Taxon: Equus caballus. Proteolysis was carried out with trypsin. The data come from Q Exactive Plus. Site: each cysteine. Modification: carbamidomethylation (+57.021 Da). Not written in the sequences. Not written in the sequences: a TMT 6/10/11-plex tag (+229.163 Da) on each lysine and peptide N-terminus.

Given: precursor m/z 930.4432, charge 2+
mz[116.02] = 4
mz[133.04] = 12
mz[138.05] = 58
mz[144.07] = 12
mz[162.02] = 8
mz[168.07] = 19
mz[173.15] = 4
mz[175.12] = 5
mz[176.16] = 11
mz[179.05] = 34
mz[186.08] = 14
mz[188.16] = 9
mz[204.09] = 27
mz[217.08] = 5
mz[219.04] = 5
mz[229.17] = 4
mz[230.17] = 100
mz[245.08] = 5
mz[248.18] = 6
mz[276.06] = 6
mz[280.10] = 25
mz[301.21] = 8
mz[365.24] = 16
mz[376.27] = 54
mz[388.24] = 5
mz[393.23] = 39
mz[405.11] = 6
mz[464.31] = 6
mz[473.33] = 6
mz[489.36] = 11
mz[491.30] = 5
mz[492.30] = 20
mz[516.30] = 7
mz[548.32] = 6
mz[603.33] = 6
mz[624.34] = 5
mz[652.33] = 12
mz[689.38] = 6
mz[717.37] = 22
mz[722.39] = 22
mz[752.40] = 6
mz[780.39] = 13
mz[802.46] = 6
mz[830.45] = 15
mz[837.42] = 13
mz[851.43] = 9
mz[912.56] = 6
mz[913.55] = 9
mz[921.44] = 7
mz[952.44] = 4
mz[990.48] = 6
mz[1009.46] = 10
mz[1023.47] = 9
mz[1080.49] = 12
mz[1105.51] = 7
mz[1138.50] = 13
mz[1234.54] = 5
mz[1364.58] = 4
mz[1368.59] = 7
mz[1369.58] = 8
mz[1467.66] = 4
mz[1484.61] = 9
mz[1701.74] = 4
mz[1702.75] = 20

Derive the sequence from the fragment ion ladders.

The precursor, m/z 930.4432 with charge state 2+, has neutral mass 1858.872 Da.

In the y series, reading runs from the C-terminus and begins at water plus a proton (19.018):
y1 376.27: +357.25 = K(+229.16)
y2 491.30: +115.03 = D
y3 548.32: +57.02 = G
y5 722.39: +174.07 = a mass that would fit S + S
y6 837.42: +115.03 = D
y7 952.44: +115.02 = D
y8 1009.46: +57.02 = G
y9 1080.49: +71.03 = A
y11 1368.59: +288.10 = a gap consistent with C(+57.02) + Q
y12 1467.66: +99.07 = V
Gap from the last y ion to MH+: 392.22 = Y with the terminal +229.16

b-ion ladder, read starting at the N-terminus, from a single proton (1.007):
b1 393.23: +392.22 = Y with the terminal +229.16
b2 492.30: +99.07 = V
b3 652.33: +160.03 = C(+57.02)
b4 780.39: +128.06 = Q
b5 851.43: +71.04 = A
b7 1023.47: +172.04 = a gap consistent with D + G
b8 1138.50: +115.03 = D
b? 1369.58: +231.08 = a gap consistent with A + C(+57.02)
b? 1484.61: +115.03 = D
Between the last b ion and the whole peptide (MH+ - H2O): 357.26 = K(+229.16)

These steps get as far as YVCQAGDD<174.07>GDK, leaving the gaps open.

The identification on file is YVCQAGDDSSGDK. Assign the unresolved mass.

Gap 174.07 -> SS (174.064)
Its calculated mass is 1858.877 Da, and the precursor gives 1858.872.

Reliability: firm
Peak labels: 133.04 (C(cam) immonium) | 230.17 (whole tag) | 365.24 (a1+) | 376.27 (y1+) | 393.23 (b1+) | 464.31 (a2+) | 491.30 (y2+) | 492.30 (b2+) | 548.32 (y3+) | 624.34 (a3+) | 652.33 (b3+) | 722.39 (y5+) | 752.40 (a4+) | 780.39 (b4+) | 837.42 (y6+) | 851.43 (b5+) | 921.44 (prec-H2O++) | 952.44 (y7+) | 1009.46 (y8+) | 1023.47 (b7+) | 1080.49 (y9+) | 1138.50 (b8+) | 1368.59 (y11+) | 1369.58 (b11+) | 1467.66 (y12+) | 1484.61 (b12+)